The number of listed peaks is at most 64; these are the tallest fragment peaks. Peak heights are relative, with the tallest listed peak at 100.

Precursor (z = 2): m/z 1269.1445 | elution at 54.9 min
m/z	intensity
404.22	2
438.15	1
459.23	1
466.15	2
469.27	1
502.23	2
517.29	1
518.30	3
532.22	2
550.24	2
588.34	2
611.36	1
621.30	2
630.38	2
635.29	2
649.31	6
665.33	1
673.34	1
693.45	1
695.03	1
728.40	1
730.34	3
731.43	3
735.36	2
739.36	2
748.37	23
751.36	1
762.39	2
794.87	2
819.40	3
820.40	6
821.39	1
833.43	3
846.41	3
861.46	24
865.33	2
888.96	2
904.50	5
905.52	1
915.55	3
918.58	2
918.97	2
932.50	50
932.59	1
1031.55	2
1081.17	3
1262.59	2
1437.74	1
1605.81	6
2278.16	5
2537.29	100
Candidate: LFC(+57.02)EVVIAPAYDDEAITILQEK
Certainty: probable
Modifications: carbamidomethylation on C3 | Chemical formula: C115H181N25O37S | Calculated monoisotopic mass: 2536.2771 Da | Intensity explained: 75% | From protein: Bifunctional purine biosynthesis protein PurH (purH, A0A1M5GMY3) | Protein positions: 328-349 | Taxon: Flavobacterium johnsoniae | Neutral mass: 2536.274 Da
Identified fragments:
532.22: b4-H2O
550.24: b4
621.30: a5
630.38: y5
649.31: b5
731.43: y6
748.37: b6
861.46: b7
904.50: a8
915.55: y8
932.50: b8
1605.81: y14
2537.29: precursor

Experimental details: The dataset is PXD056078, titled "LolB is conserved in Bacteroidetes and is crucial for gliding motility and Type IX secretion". Sample origin: Flavobacterium johnsoniae. The enzyme used for digestion was trypsin. Acquired on timsTOF Pro.